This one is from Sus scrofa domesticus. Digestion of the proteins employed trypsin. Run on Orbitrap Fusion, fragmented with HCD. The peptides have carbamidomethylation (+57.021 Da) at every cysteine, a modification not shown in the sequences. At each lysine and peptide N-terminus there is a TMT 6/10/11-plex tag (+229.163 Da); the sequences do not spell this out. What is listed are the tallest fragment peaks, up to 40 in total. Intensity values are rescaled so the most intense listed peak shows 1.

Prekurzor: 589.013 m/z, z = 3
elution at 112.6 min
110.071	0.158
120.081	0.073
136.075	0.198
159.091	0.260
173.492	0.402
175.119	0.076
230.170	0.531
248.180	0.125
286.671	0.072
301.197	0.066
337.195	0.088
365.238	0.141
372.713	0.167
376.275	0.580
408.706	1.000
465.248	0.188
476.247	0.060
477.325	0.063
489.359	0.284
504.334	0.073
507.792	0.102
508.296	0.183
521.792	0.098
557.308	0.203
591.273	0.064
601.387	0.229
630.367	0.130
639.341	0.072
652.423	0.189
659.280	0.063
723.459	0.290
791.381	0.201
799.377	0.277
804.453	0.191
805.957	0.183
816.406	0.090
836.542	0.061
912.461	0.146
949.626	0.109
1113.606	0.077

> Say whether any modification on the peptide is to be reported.
The answer is no.

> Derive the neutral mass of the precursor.
The expression (m/z − 1.00728) × 3 evaluates to 1764.017 Da.

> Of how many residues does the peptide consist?
11 amino acid residues.

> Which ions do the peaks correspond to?
376.28 (y1 +K); 489.36 (y2 +L); 652.42 (y3 +Y); 723.46 (y4 +A); 836.54 (y5 +I); 949.63 (y6 +L); 286.67 (b3++ +GER); 816.41 (b5 +ED); 408.71 (b5++); 465.25 (b6++ +L); 521.79 (b7++ +I); 1113.61 (b8 +A); 557.31 (b8++); 799.38 (b5-NH3); 912.46 (b6-NH3); 136.08 (Imm-Y); 230.17 (tag ion)

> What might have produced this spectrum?
1. GEREDLIAYLK (confidence 99%)

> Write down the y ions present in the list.
y1, y2, y3, y4, y5 and y6.

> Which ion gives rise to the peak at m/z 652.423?
m/z 652.423 is assigned as y3, that is, the last 3 residues (YLK), charge 1+.